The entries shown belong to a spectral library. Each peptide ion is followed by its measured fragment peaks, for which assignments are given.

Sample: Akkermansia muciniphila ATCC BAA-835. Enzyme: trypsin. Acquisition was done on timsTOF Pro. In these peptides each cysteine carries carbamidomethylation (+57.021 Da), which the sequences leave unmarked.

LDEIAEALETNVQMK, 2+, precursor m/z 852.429
216.099 6
247.103 4
298.174 8
299.216 3
301.146 4
301.187 4
328.140 3
330.164 4 a3
331.231 6
358.159 12 b3
371.207 3
406.204 3 y3
407.115 3
416.171 6
426.221 3
430.196 9
443.248 6
470.221 3
485.246 5
514.286 7 a5
530.330 9
542.277 5 b5
558.240 7
581.793 3 y10²⁺
602.321 3
617.303 3 y11²⁺
619.313 4 y5
621.326 5
670.356 3
671.325 3 b6
673.356 3
674.847 3
675.866 3
679.310 4
689.302 4
704.753 4
720.293 3
721.379 6
738.781 3
743.358 17
774.449 9
775.431 4
780.075 7
780.417 3
808.877 4
836.386 3
843.360 3
843.920 4 p-NH3²⁺
849.416 11 y7
854.242 3
855.434 3 b8
886.491 4
918.451 3
932.375 4
962.498 11 y8
1017.519 3
1033.532 11 y9
1162.564 4 y10
1233.608 14 y11
1506.716 8
1671.808 8
1687.800 29
1702.819 100
1705.908 13
Confidence: high, 99%

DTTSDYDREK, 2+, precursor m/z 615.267
300.120 2 b3-H2O
432.256 2 y3
547.283 2 y4
710.342 5 y5
825.371 5 y6
912.404 9 y7
995.442 2 y8-H2O
1013.452 12 y8
1114.499 4 y9
1193.505 4
1211.512 8
1229.526 100 p
1230.937 2
Confidence: high, 99%

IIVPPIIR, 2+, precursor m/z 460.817
227.176 5 b2
281.224 1
309.210 1
368.230 1
481.313 4 y4-NH3
498.336 18 y4
535.361 2
578.363 14 y5-NH3
579.379 1
595.391 100 y5
676.444 2
678.431 1
694.458 62 y6
696.446 4
807.540 9 y7
Confidence: high, 99%

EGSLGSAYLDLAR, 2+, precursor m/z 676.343
240.137 2
246.108 3 a3
246.155 2 y2
251.105 2
256.093 11 b3-H2O
274.102 25 b3
300.147 2
315.164 3 int(GSLG)
323.172 6
327.168 3
341.181 20
351.167 4
359.190 13
359.239 15 y3
369.177 15 b4-H2O
387.180 3
398.203 8
408.185 4
416.209 3 a5
418.158 2
421.170 2
426.199 20 b5-H2O
444.208 5 b5
446.242 2
470.222 2
474.234 2
474.264 22 y4
495.216 14
513.229 16 b6-H2O
531.237 4 b6
531.298 2
556.267 2
562.270 2
566.253 13
574.310 6 y11-H2O²⁺
575.286 3
583.316 3 y11²⁺
583.809 2
584.265 14 b7-H2O
587.348 55 y5
588.255 3
602.274 7 b7
602.814 2 y12-H2O²⁺
668.355 2
737.345 3 a8
747.322 8 b8-H2O
750.411 78 y6
765.339 9 b8
821.445 56 y7
821.472 2
859.423 3
860.410 3 b9-H2O
878.420 2 b9
908.479 44 y8
947.489 5 y9-H2O
965.500 100 y9
1078.586 18 y10
1165.601 2
1166.627 2
1222.636 5 y12
1297.648 4
1315.659 24
1333.668 18
1351.676 46 p
Confidence: high, 99%